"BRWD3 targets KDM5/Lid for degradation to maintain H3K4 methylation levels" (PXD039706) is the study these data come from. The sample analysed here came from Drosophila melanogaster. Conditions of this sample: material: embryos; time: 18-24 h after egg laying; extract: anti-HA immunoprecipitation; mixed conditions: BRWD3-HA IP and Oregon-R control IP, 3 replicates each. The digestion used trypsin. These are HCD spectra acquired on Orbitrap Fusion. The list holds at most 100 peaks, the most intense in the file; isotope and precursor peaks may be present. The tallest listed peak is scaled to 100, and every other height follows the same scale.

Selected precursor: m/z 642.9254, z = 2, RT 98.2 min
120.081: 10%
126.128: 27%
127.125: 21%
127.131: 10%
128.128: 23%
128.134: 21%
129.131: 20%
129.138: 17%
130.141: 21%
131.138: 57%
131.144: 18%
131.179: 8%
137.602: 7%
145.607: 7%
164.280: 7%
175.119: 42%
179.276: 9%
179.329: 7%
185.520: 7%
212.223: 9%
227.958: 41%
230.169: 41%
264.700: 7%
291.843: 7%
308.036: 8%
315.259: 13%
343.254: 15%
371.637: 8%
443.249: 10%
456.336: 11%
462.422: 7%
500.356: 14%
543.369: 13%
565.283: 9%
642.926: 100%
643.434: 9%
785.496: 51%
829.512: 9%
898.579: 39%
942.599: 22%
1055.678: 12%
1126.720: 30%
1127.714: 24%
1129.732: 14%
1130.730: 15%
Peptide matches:
* [TMT6plex]-LLSLELVLR (99%)
Modifications: a TMT 6/10/11-plex tag on the N-terminus; Theoretical neutral mass: 1283.8380 Da; Matched intensity: 71%; Bonds covered: 6 of 8; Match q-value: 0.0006; Measured neutral mass: 1283.836 Da
Interpreted peaks: 175.119 y1 +R, 500.356 y4 +LVL, 829.512 y7 +SLE, 942.599 y8 +L, 343.254 b1 +[TMT6plex]-L, 456.336 b2 +L, 543.369 b3 +S, 785.496 b5 +LE, 898.579 b6 +L, 315.259 a1, 642.926 precursor++, 443.249 internal-LSLE, 230.169 intact tag, 126.128 reporter, 127.125 reporter, 127.131 reporter, 128.128 reporter, 128.134 reporter, 129.131 reporter, 129.138 reporter, 130.141 reporter, 131.138 reporter, 131.144 reporter, 643.434 precursor++ M+1